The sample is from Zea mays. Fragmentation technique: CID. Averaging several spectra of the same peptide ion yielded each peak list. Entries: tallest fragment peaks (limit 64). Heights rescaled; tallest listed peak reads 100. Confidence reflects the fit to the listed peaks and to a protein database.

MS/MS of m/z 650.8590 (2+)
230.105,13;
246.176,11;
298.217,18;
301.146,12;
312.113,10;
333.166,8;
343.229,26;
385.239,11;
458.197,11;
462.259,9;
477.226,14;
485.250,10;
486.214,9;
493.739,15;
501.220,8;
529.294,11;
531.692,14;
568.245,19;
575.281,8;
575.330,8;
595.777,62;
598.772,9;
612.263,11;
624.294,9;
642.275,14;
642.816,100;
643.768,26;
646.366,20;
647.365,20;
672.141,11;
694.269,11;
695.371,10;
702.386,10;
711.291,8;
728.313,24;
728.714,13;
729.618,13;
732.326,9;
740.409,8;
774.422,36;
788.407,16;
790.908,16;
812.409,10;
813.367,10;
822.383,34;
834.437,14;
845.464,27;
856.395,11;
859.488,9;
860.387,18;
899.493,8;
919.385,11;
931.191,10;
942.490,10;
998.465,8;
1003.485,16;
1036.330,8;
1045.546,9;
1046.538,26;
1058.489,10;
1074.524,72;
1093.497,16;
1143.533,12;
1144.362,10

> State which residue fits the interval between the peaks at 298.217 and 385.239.
Peak-to-peak difference 87.022; matches serine (S), residue mass 87.032.

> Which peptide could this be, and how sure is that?
1. LIASQSTAGEPVK (confidence 0.99)

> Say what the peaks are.
- y2, 246.176
- y3, 343.229
- y5, 529.294
- y8, 788.407
- y10, 1003.485
- y11, 1074.524
- b3, 298.217
- b4, 385.239
- y10-NH3++, 493.739
- b9-NH3, 812.409

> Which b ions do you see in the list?
b3 and b4.